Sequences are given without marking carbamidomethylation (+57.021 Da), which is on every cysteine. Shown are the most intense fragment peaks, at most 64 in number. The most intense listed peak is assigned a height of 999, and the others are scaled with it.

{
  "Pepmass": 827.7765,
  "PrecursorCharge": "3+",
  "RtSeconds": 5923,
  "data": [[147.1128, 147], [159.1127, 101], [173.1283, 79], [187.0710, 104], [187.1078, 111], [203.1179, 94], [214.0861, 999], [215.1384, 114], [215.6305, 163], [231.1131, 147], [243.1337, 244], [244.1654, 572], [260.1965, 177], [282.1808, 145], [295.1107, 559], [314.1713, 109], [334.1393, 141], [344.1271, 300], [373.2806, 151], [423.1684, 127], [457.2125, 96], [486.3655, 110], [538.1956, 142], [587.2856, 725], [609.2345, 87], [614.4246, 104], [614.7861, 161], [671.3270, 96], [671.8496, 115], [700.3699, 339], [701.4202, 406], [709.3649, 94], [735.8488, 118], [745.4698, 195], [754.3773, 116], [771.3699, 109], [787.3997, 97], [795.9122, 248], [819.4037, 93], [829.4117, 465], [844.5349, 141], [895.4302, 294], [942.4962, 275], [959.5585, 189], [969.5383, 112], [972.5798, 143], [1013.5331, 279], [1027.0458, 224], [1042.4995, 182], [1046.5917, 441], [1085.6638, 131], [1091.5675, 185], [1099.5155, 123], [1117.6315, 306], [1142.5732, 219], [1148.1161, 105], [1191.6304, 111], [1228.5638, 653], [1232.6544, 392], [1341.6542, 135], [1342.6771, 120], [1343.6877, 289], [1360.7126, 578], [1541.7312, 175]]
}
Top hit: VSLEDSSLEADHIISAIPASVLSK (prob. 90%)
Chemical formula: C108H181N27O39 | Theoretical neutral mass: 2480.3010 Da | Mass error: +2.7 ppm | Intensity explained: 14% | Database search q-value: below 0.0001 | Source protein: Protoporphyrinogen oxidase (PPOX, P56602)
Peaks accounted for: y1 at 147.1128, a2 at 159.1127, b2 at 187.1078, y4-NH3^2 at 215.1384, b3-H2O at 282.1808, y7 at 701.4202, y19^2 at 969.5383, y10 at 972.5798, y20^2 at 1027.0458, y11 at 1085.6638, y21^2 at 1091.5675, y22^2 at 1148.1161, y23^2 at 1191.6304
Apparently also in the isolation window: FM[Oxidation]QDASDVMQLLLK (2+), giving y2 at 260.1965, b2 at 295.1107, y3 at 373.2806, b3 at 423.1684, y4 at 486.3655, b4 at 538.1956, b5 at 609.2345, y5 at 614.4246, y6 at 745.4698, y7 at 844.5349, y8 at 959.5585, y9 at 1046.5917, y10 at 1117.6315, y11 at 1232.6544, y12 at 1360.7126

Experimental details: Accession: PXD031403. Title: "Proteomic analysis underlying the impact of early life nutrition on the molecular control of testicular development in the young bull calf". Organism: Bos taurus. The sample: material: testes parenchyma. The protease used was trypsin. Setup: Q Exactive, HCD.